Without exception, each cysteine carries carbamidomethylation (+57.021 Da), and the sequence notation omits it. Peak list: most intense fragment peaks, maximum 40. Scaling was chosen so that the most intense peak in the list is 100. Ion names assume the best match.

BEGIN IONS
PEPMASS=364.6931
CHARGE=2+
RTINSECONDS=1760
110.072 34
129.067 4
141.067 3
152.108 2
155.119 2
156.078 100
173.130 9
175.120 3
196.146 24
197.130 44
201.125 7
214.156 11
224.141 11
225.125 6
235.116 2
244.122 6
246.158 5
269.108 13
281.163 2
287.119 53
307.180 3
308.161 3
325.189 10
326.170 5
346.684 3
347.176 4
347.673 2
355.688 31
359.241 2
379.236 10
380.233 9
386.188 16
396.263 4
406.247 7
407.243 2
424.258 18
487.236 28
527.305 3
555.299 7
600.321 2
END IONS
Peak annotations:
y1	156.078
y2	287.119
immonium H	110.072
parent-H2O^2	355.688
y4	487.236
b4-H2O	424.258
y3	386.188
y2-H2O	269.108
a2	214.156
b2-H2O	224.141
b3-H2O	325.189
int TV-CO	173.130
b5-H2O	555.299
int TV	201.125
y4^2	244.122
b2-NH3	225.125
b3-NH3	326.170
y5	600.321
y4-H2O^2	235.116
Candidate: QLTVMH 99%
Modified residues: none; Formula: C31H53N9O9S; Monoisotopic mass: 727.3687 Da; Mass error: +4.0 ppm; Bonds covered: 5 of 5; From protein: Acyl-coenzyme A thioesterase MBLAC2 (MBLAC2, Q68D91); Residues whose order the peaks leave open: none

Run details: Species: Homo sapiens. Frag. method: HCD.